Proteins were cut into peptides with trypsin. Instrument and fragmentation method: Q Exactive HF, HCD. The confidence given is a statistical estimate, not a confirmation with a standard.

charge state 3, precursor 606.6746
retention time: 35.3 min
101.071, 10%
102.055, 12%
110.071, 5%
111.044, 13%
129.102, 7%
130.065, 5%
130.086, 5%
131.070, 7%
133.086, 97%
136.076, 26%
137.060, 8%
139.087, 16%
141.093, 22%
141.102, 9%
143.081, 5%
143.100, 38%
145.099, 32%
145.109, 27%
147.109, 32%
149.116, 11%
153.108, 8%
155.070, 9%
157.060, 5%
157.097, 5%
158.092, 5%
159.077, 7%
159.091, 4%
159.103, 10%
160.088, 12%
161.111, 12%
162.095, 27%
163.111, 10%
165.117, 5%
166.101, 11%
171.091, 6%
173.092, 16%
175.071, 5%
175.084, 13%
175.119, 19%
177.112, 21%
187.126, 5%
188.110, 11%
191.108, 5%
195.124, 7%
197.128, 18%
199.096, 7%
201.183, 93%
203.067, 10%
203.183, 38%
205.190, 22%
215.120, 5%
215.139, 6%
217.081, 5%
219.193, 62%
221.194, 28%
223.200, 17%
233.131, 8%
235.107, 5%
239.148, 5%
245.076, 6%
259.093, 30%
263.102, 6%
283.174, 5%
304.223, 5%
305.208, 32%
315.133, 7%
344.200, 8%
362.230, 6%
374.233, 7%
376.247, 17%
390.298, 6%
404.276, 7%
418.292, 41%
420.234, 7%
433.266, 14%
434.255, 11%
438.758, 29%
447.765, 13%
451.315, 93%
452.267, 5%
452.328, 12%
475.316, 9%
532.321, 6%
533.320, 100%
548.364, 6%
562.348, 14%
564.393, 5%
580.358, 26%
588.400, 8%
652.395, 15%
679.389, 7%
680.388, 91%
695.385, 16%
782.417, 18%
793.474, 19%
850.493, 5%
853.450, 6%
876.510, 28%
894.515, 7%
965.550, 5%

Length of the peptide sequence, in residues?
The peptide has 11 residues.

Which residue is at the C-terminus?
K, lysine.

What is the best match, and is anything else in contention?
* [iTRAQ8plex]-LDFITAASDQ[Deamidated]K[iTRAQ8plex]	near certain

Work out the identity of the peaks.
451.315 = y1 | 580.358 = y2 | 695.385 = y3 | 782.417 = y4 | 853.450 = y5 | 418.292 = b1 | 533.320 = b2 | 680.388 = b3 | 793.474 = b4 | 894.515 = b5 | 965.550 = b6 | 562.348 = y2-H2O | 876.510 = b5-H2O | 390.298 = a1 | 652.395 = a3 | 305.208 = tag ion

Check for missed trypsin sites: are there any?
No missed cleavages.

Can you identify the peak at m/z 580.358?
Peak m/z 580.358 -> y2: the last 2 residues (QK), charge 1+.

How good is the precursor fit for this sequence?
theoretical_mz=606.6750; error=-0.7 ppm.